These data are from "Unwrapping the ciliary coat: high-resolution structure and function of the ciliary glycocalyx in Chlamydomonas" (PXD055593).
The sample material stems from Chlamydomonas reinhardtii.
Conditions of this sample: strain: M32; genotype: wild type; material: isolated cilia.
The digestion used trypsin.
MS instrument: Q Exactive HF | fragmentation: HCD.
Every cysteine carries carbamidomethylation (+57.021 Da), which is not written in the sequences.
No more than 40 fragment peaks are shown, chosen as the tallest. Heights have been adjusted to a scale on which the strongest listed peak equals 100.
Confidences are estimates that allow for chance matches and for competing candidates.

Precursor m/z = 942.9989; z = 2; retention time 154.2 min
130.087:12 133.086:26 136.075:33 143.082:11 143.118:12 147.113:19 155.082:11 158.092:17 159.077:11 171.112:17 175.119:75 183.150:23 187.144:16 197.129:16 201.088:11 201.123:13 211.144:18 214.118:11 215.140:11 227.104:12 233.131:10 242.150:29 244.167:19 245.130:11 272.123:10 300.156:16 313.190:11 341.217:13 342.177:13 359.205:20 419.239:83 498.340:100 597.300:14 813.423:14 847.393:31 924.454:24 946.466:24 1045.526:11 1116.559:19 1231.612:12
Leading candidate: AAVVAELDAVVPESDPFR 99%
PTMs: none | Theoretical neutral mass: 1883.9629 Da | Error: +10.8 ppm | Precursor neutral mass: 1883.983 Da
Assigned peaks: 143.082 is b2 | 158.092 is y1-NH3 | 175.119 is y1 | 242.150 is b3 | 300.156 is internal VAE | 341.217 is b4 | 419.239 is y3 | 813.423 is y15-H2O^2+ | 847.393 is y7 | 946.466 is y8 | 1045.526 is y9 | 1116.559 is y10 | 1231.612 is y11